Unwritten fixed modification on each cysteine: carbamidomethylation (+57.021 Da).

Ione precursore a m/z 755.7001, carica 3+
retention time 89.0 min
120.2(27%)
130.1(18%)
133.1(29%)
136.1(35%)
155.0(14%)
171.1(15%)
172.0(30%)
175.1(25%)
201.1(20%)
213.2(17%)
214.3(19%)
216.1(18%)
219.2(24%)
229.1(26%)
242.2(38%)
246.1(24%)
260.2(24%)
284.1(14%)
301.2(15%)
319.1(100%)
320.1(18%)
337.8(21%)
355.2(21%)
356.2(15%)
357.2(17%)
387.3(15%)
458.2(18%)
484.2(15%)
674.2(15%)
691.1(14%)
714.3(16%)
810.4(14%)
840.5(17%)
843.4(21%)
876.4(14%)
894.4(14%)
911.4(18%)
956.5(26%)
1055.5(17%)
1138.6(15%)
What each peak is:
- 355.2: y3+ +HAK
- 484.2: y4+ +E
- 714.3: y6+ +TE
- 843.4: y7+ +E
- 956.5: y8+ +I
- 1055.5: y9+ +V
- 172.0: b2+ +NG
- 319.1: b3+ +F
- 130.1: y1-NH3+
- 201.1: y2-NH3+
- 155.0: b2-NH3+
- 301.2: b3-H2O+
- 120.2: imm(F)
Best hit: NGFVFGEAGALM[+15.9949]VIETEEHAK
Certainty: good, 90%
Molecular formula: C100H153N25O33S; Calculated mass: 2264.0783 Da; Share of listed intensity explained: 39%; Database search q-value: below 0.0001; Protein match: 3-oxoacyl-[acyl-carrier-protein] synthase 2 (MSMEG_4328, A0R0B5); Position in protein: 235-255; Protein's organism: Mycolicibacterium smegmatis

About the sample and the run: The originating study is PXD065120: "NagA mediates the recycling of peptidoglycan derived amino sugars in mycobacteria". The sample was obtained from Mycolicibacterium smegmatis. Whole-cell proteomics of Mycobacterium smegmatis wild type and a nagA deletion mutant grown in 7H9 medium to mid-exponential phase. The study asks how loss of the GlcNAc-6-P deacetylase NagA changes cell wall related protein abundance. Sample details: material: whole cells; medium: Middlebrook 7H9; time: mid-exponential phase (OD600 0.8); genotype: wild type. Digestion enzyme: trypsin. The measurements were made on Orbitrap Fusion. Fragment tolerance: 0.5 m/z.